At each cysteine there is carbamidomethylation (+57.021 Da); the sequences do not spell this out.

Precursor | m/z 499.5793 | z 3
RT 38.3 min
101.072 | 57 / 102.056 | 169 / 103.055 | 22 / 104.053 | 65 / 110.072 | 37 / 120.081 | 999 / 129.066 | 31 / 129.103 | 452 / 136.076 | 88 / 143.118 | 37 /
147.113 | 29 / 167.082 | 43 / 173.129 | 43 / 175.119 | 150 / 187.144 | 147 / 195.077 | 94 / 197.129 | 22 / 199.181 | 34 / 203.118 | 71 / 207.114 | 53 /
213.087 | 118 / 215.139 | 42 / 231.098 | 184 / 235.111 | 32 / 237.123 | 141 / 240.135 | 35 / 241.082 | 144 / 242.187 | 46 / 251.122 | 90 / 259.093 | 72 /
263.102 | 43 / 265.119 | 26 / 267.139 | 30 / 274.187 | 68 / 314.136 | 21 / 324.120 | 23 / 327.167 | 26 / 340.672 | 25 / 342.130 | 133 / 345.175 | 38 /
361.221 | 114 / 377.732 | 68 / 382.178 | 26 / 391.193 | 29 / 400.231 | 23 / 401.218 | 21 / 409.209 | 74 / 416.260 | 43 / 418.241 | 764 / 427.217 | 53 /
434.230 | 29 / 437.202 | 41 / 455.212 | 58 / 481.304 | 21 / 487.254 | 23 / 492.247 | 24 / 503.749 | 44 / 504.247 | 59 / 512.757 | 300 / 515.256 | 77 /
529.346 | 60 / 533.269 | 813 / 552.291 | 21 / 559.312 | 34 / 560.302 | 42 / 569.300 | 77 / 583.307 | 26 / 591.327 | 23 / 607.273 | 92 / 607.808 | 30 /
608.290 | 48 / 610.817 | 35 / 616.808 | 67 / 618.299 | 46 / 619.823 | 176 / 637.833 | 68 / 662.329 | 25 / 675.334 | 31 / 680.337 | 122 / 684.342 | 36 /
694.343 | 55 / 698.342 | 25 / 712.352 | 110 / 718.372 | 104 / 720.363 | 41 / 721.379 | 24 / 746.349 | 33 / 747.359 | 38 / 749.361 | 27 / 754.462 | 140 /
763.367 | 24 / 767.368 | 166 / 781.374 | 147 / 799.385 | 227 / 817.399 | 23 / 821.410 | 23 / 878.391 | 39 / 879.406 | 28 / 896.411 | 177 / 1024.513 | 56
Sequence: EETLKESFDGSVR
Est. probability: 99%
Lower-ranked matches: none
Calculated mass: 1495.7155 Da; Error: +0.4 ppm; Organism: Homo sapiens; Neutral mass: 1495.716 Da
Ions assigned: y1 +R at 175.119, y2 +V at 274.187, y3 +S at 361.221, y4 +G at 418.241, y5 +D at 533.269, y5 2+ at 267.139, y6 +F at 680.337, y6 2+ at 340.672, y7 +S at 767.368, y8 +E at 896.411, y9 +K at 1024.513, y9 2+ at 512.757, y10 2+ +L at 569.300, y11 2+ +T at 619.823, y12 2+ +E at 684.342, b2 +EE at 259.093, b7 at 817.399, y4-H2O at 400.231, y4-NH3 at 401.218, y5-H2O at 515.256, y6-H2O at 662.329, y7-H2O at 749.361, y9-H2O 2+ at 503.749, y9-NH3 2+ at 504.247, y11-H2O 2+ at 610.817, y12-H2O 2+ at 675.334, b2-H2O at 241.082, b3-H2O at 342.130, b4-H2O at 455.212, b5-H2O at 583.307, b6-H2O at 712.352, b7-H2O at 799.385, a1 at 102.056, a2 at 231.098, int TL-CO at 187.144, int TL-H2O at 197.129, int TL at 215.139, int LK at 242.187, int FD at 263.102, int KES-H2O at 327.167, int KES at 345.175, int KESF at 492.247, imm F at 120.081

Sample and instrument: Species sampled: Homo sapiens. Experimental condition: extract: K-GG peptide immunoprecipitation; treatment: none. Frag. method: HCD.